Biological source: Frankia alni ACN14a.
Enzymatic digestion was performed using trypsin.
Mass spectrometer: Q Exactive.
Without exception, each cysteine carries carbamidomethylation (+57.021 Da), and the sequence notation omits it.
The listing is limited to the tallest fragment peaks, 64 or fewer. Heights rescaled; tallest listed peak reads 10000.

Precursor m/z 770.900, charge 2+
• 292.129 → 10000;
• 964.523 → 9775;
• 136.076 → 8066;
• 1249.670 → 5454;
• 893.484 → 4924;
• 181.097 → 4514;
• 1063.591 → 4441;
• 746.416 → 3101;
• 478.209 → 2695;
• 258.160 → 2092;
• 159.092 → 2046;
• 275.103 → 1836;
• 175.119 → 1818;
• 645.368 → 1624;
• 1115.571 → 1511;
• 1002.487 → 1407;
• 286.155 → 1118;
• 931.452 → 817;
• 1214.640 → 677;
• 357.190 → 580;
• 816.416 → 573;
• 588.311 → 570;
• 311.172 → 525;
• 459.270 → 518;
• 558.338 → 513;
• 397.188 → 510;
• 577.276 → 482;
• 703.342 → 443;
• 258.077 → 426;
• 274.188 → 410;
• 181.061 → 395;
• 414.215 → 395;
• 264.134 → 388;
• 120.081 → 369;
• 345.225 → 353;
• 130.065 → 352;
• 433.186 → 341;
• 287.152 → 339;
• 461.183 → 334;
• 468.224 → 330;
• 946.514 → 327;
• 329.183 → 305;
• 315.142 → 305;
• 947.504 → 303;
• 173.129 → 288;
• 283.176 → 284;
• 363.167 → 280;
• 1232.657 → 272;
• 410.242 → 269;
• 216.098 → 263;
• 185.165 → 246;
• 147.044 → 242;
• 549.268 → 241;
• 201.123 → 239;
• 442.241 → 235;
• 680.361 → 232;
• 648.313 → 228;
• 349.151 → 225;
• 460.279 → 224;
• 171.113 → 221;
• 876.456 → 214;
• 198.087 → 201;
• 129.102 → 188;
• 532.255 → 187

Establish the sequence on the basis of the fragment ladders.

The precursor ion (m/z 770.900, charge 2+) has a neutral mass of 1539.785 Da.

y-ion series, C-terminus onward, starting at 19.018 (water plus a proton):
y1 175.119: +156.101 = R
y2 274.188: +99.069 = V
y3 345.225: +71.037 = A
y4 459.270: +114.045 = N
y5 558.338: +99.068 = V
y6 645.368: +87.030 = S
y7 746.416: +101.048 = T
y8 893.484: +147.068 = F
y9 964.523: +71.039 = A
y10 1063.591: +99.068 = V
y11 1249.670: +186.079 = W
What remains between the final y ion and the whole peptide (MH+)? 291.12 = possibly Q + Y (order not shown)

The b series is read from the N-terminus and starts from a proton (1.007):
b2 292.129: +291.122 = possibly Q + Y (order not shown)
b3 478.209: +186.080 = W
b4 577.276: +99.067 = V
b5 648.313: +71.037 = A

Sequence with mass gaps: <291.122>WVAFTSVNAVR.

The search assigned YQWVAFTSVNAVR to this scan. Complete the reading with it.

291.122: YQ, 291.122 by calculation
The whole peptide comes to 1539.783 Da, against 1539.785 measured.

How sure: high, 99%
Fragment assignments:
imm(F)	120.08
imm(Y)	136.08
imm(W)	159.09
VA internal	171.11
y1	175.12
WV-CO internal	258.16
a2	264.13
y2	274.19
b2-NH3	275.10
WV internal	286.16
b2	292.13
y3	345.23
WVA internal	357.19
QWV internal	414.22
y4-NH3	442.24
y4	459.27
b3-NH3	461.18
b3	478.21
y5	558.34
b4	577.28
y6	645.37
b5	648.31
y12-H2O²⁺	680.36
y7	746.42
y8-NH3	876.46
y8	893.48
y9-H2O	946.51
y9-NH3	947.50
y9	964.52
y10	1063.59
y11	1249.67